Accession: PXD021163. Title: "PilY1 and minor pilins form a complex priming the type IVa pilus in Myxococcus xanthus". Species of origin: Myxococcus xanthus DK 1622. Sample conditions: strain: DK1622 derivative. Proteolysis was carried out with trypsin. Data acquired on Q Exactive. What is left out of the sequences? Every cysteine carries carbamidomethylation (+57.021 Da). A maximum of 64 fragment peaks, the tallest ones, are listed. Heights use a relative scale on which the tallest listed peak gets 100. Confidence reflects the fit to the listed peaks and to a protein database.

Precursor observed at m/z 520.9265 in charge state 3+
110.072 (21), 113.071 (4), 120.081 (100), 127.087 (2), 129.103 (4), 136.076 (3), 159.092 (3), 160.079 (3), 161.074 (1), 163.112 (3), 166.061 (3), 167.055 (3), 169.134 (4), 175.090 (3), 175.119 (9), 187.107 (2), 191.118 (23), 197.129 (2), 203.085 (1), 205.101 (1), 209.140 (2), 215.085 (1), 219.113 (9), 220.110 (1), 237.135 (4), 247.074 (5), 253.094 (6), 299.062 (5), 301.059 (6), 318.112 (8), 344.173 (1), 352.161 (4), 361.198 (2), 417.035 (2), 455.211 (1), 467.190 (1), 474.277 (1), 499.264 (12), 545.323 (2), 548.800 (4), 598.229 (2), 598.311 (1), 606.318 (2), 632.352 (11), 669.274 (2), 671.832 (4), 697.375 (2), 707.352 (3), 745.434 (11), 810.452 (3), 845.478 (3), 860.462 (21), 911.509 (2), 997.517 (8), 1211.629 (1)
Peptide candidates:
- FAMDVHDISALWR	firm, 99%
Modifications: none
Elemental formula: C71H105N19O19S
Matched intensity: 81%
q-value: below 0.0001
Protein's organism: Myxococcus xanthus
Neutral mass: 1559.758 Da
Order not shown by the fragments: none
Matched peaks: y1 +R 175.119, y2 +W 361.198, y3 +L 474.277, y4 +A 545.323, y5 +S 632.352, y6 +I 745.434, y7 +D 860.462, y8 +H 997.517, y8(2+) 499.264, y9(2+) +V 548.800, y10(2+) +D 606.318, y11(2+) +M 671.832, y12(2+) +A 707.352, b2 +FA 219.113, y2-NH3 344.173, a2 191.118, internal AM-CO 175.090, internal AM 203.085, internal VH-CO 209.140, internal VH 237.135, internal MD 247.074, internal HD 253.094, internal AMD 318.112, internal DVH 352.161, internal DVHD 467.190, Imm-H 110.072, Imm-F 120.081, Imm-W 159.092